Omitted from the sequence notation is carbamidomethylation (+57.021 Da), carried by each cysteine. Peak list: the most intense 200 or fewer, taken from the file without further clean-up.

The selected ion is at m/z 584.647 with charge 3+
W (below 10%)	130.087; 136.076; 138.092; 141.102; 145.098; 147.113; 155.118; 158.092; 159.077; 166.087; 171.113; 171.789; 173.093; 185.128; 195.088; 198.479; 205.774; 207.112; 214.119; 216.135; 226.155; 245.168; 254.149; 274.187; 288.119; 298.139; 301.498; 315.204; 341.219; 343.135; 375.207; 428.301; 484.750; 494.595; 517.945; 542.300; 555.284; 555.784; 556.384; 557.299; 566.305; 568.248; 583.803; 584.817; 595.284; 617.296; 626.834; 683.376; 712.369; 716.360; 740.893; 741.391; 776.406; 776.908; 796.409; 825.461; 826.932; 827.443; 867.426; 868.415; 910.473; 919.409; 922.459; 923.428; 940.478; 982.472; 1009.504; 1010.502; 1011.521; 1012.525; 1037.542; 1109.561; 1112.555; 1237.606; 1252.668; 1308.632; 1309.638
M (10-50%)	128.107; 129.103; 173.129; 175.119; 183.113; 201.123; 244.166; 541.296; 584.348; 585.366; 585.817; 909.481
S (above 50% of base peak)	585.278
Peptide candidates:
1) VTADLSKQPRDPEAPK, probability 0.99
Calculated monoisotopic mass: 1750.9214 Da | Explained intensity: 36% | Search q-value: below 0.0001 | Residues whose order the peaks leave open: S6-K7, P9-D11, P12-E13
Ions assigned: 244.166 y2, 129.103 y1-H2O, 541.296 y5, 173.129 a2, 909.481 y8, 201.123 b2, 183.113 b2-H2O, 776.406 y14(2+), 315.204 y3, 147.113 y1, 826.932 y15(2+), 288.119 int. TAD, 226.155 y2-H2O, 683.376 y12(2+), 130.087 y1-NH3, 542.300 y5 isotope, 776.908 y14(2+) isotope, 740.893 y13(2+), 626.834 y11(2+), 741.391 y13(2+) isotope, 1037.542 y9, 254.149 b3-H2O, 1252.668 y11, 595.284 int. PRDPE, 245.168 y2 isotope, 298.139 int. PEA, 517.945 y14(3+)

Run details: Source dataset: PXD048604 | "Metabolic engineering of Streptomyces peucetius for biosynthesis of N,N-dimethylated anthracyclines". Sampled organism(s): Streptomyces peucetius subsp. caesius. Peptides were produced with trypsin as the protease. Fragmentation: HCD; instrument: Q Exactive HF.